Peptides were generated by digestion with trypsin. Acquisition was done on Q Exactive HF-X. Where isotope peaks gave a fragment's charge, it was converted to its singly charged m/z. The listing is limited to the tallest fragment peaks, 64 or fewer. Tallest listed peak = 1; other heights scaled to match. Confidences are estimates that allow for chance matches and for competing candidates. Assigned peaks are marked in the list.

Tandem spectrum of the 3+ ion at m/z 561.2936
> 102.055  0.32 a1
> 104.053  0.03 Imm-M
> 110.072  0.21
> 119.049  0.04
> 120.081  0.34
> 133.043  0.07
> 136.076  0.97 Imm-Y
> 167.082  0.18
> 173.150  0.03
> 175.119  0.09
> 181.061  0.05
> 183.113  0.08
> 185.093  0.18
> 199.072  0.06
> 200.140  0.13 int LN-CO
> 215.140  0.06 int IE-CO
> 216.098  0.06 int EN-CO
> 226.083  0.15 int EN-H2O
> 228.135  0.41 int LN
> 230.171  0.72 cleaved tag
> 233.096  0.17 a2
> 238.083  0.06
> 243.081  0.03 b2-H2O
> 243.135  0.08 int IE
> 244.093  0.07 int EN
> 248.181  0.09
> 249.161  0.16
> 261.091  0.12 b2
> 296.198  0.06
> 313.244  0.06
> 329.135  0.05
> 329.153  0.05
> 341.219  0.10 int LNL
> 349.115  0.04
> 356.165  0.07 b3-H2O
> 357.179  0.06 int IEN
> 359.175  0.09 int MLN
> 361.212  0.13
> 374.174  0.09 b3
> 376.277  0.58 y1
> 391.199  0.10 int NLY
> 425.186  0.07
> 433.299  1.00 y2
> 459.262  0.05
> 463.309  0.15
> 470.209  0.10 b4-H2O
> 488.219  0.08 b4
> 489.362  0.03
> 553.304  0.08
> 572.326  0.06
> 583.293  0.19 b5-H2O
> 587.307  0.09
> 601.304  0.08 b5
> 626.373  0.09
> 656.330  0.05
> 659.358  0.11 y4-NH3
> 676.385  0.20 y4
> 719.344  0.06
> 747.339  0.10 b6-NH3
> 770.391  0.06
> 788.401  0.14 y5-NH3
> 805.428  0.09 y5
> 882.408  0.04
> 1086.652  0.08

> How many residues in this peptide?
It has 12 residues.

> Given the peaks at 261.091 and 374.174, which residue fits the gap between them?
Between the peaks lies a gap of 113.083, matching leucine or isoleucine (L/I), for which the residue mass is 113.084.

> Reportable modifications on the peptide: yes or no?
Yes, it carries a TMT 6/10/11-plex tag on K12.

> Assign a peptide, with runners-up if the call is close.
EMLNLYIENEGK[TMT6plex] (secure)

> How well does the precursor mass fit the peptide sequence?
With a calculated m/z of 561.2938, the error comes to -0.4 ppm.